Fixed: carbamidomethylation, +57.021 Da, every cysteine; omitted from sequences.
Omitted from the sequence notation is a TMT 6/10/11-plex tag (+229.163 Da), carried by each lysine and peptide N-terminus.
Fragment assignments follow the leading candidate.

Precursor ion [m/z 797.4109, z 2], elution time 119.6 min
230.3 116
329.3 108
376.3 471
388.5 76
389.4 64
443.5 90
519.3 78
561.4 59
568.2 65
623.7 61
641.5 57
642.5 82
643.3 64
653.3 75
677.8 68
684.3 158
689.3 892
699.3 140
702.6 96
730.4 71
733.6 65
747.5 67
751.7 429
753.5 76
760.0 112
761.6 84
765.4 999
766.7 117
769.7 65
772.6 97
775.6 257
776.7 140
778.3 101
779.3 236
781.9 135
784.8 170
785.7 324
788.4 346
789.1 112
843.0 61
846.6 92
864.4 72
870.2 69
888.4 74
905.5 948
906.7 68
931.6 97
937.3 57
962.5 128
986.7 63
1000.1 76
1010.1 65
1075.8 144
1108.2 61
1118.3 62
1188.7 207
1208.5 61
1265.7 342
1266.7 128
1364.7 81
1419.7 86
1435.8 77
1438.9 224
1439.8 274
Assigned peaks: {"b1": 329.3, "b3": 443.5, "y4": 519.3, "b5": 689.3, "prec-H2O++": 788.4, "y7-NH3": 888.4, "y7": 905.5, "y7 13C": 906.7, "b7": 962.5, "b8": 1075.8, "b9": 1188.7, "y10": 1208.5, "y11": 1265.7, "y11 13C": 1266.7, "b11": 1419.7}
Possible peptides: {"VGGMDLCILCAR": "confident"}
Mods: only the fixed ones | Formula: C63[13C]4H117N18[15N]O19S3 | Monoisotopic mass: 1592.8040 Da | Precursor mass error: +2.0 ppm | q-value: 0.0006 | Measured neutral mass: 1592.807 Da | Termini: one end was not made by the enzyme

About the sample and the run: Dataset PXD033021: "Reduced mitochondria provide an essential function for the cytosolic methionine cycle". Taxonomy: Paratrimastix pyriformis. Sample details: material: cells; tmt channels: differential centrifugation subcellular fractions (LOPIT). Protease for the digest: trypsin. Note that the data were acquired on Orbitrap Fusion with CID fragmentation. Fragment m/z values are accurate only to about 0.5.